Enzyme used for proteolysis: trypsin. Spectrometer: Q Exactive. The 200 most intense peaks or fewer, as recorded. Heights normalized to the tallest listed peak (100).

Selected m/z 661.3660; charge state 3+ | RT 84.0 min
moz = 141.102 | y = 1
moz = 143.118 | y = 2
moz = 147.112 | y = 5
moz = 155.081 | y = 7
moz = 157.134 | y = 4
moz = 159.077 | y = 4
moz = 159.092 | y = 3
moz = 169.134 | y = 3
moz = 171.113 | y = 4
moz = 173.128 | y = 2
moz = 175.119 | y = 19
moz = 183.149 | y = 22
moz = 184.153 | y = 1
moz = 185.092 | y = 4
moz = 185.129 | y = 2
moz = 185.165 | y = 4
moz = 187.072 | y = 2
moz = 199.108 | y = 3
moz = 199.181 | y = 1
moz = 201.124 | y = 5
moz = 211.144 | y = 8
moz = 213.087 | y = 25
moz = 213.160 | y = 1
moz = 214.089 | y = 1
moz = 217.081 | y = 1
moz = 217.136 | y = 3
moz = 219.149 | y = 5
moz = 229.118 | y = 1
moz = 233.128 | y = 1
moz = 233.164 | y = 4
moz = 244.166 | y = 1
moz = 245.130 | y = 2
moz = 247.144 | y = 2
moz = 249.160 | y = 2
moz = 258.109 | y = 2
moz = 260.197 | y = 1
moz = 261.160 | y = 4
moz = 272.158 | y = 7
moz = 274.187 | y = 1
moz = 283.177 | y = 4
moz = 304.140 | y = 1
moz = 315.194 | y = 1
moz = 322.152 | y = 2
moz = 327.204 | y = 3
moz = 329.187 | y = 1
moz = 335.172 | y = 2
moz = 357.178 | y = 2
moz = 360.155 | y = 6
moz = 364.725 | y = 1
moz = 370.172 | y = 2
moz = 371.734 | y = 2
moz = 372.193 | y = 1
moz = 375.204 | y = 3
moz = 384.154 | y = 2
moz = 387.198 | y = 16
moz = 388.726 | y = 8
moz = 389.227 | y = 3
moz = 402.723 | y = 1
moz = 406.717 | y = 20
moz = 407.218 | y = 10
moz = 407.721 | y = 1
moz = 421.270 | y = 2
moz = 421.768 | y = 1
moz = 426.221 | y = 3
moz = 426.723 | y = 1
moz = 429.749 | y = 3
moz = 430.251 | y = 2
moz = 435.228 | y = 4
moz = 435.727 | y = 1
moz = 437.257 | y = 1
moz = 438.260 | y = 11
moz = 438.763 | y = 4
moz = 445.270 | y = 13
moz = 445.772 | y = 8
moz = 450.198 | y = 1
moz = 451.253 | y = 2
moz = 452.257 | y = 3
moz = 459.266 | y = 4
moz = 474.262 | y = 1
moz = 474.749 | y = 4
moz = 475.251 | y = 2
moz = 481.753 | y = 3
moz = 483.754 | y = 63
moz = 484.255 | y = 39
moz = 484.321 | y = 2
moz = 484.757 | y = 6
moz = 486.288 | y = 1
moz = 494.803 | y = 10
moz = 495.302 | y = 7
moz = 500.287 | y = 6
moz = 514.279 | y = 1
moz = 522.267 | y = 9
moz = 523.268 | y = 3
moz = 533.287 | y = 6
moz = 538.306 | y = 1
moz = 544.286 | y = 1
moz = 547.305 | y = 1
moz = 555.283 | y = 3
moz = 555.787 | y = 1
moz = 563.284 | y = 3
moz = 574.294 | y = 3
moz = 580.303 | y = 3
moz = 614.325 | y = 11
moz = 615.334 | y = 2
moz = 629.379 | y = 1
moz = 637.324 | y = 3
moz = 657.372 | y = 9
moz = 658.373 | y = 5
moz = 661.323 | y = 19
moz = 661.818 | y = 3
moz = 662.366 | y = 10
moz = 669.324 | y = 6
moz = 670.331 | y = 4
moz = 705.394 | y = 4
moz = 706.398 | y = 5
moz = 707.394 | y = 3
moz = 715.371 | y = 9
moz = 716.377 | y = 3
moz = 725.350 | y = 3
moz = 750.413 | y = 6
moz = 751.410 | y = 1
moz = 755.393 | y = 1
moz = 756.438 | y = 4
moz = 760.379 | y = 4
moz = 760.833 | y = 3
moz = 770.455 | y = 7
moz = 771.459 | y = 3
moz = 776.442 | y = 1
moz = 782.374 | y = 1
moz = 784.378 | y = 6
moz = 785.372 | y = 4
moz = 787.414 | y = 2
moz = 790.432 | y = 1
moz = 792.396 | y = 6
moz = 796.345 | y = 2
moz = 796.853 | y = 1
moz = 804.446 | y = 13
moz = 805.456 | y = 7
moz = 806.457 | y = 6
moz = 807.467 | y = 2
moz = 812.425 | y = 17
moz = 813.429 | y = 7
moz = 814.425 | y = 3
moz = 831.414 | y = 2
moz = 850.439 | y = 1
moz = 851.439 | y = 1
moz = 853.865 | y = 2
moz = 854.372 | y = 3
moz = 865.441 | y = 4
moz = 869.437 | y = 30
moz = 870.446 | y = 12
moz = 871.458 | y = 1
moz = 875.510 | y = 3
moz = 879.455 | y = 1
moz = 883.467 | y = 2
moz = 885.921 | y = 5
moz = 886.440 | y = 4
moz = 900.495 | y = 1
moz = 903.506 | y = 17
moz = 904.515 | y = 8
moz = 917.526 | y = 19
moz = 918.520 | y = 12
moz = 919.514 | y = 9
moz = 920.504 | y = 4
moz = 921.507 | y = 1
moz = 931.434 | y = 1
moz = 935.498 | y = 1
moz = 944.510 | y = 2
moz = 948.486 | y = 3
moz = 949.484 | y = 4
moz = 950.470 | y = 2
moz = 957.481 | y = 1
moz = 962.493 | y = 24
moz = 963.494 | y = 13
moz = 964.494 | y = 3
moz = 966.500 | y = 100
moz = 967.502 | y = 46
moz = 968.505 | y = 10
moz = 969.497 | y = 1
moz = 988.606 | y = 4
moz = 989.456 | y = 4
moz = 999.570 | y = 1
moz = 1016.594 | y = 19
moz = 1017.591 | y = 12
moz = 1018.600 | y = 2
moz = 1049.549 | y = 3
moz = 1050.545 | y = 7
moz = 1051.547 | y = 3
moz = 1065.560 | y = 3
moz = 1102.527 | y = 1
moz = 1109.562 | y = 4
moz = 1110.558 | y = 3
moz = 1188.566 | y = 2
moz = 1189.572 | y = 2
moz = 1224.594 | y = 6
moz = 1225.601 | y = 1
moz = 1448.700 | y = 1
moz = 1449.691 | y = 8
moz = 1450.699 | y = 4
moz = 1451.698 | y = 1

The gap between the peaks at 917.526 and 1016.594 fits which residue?
A residue mass of 99.068, that of valine (V), matches the observed gap of 99.068.

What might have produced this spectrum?
IPGKNFLFVPGPTNLPDR [99%]

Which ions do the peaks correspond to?
internal PG = 155.081, internal PT-CO = 171.113, y1 = 175.119, a2 = 183.149, a2 iso1 = 184.153, internal PD-CO = 185.092, internal PT = 199.108, b2 = 211.144, internal PD = 213.087, internal PD iso1 = 214.089, internal FL-CO = 233.164, b5-NH3^2 = 247.144, internal FL = 261.160, internal PGK = 283.177, b6^2 = 329.187, y3-NH3 = 370.172, internal NFL = 375.204, y3 = 387.198, y7^2 = 406.717, y7^2 iso1 = 407.218, y7^2 iso2 = 407.721, y8-H2O^2 = 426.221, y8-H2O^2 iso1 = 426.723, y8^2 = 435.228, y8^2 iso1 = 435.727, b8^2 = 459.266, y9-H2O^2 = 474.749, y9-H2O^2 iso1 = 475.251, y9^2 = 483.754, y9^2 iso1 = 484.255, y9^2 iso2 = 484.757, y4 = 500.287, internal NFLF = 522.267, internal NFLF iso1 = 523.268, y10^2 = 533.287, internal PGKNF = 544.286, y5 = 614.325, y5 iso1 = 615.334, a6 = 629.379, b6 = 657.372, b6 iso1 = 658.373, y6 = 715.371, y6 iso1 = 716.377, b7 = 770.455, b7 iso1 = 771.459, y7 = 812.425, y7 iso1 = 813.429, y7 iso2 = 814.425, b8-NH3 = 900.495, b8 = 917.526, y9-H2O = 948.486, y9 = 966.500, y9 iso1 = 967.502, y9 iso2 = 968.505, b9-NH3 = 999.570, b9 = 1016.594, b9 iso1 = 1017.591, b9 iso2 = 1018.600, y10 = 1065.560